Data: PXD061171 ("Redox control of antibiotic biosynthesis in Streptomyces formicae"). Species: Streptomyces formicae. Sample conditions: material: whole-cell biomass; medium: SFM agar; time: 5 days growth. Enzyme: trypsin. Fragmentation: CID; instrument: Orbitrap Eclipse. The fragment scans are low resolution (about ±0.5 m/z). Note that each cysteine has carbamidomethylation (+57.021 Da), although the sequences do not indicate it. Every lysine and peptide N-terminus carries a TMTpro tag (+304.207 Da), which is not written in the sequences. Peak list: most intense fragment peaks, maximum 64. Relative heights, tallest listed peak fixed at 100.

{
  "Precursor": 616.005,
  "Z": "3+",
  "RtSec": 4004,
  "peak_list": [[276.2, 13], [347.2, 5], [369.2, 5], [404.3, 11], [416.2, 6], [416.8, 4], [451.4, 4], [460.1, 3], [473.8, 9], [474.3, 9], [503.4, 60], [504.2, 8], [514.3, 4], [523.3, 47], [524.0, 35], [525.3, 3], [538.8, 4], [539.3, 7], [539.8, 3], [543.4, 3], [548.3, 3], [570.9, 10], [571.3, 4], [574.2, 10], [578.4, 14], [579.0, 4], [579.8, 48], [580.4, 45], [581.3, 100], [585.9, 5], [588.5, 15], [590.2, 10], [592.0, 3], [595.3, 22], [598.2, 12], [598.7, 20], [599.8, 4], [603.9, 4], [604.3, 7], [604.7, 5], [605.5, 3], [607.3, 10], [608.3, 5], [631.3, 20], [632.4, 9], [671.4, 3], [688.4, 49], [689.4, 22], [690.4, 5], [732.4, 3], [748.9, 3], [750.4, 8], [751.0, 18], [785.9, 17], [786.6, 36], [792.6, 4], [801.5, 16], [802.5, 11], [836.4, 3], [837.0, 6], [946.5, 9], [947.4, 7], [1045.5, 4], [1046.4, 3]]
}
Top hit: SDAPGVDVIGGNIATR
ID confidence: fairly high, 90%
Close rivals: n/a
Elemental formula: C72[13C]7H133N21[15N]2O27
Calculated monoisotopic mass: 1844.9917 Da
Explained intensity: 40%
Backbone bonds with an ion: 9 of 15
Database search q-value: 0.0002
From protein: Inosine-5'-monophosphate dehydrogenase (guaB, A0A291QED6)
Taxon: Streptomyces formicae
Order not shown by the fragments: S1-A3, P4-G5, V6-D7, N12-I13, T15-R16
Matched peaks: 276.2: y2, 347.2: y3, 473.8: b7(2+), 514.3: b8-18(2+), 523.3: b8(2+), 570.9: b9-18(2+), 574.2: y5, 578.4: b3, 579.8: b9(2+), 631.3: y6, 632.4: y6+i, 671.4: y7-17, 688.4: y7, 689.4: y7+i, 732.4: b5, 750.4: b13(2+), 785.9: b14(2+), 801.5: y8, 802.5: y8+i, 946.5: b7, 947.4: b7+i, 1045.5: b8, 1046.4: b8+i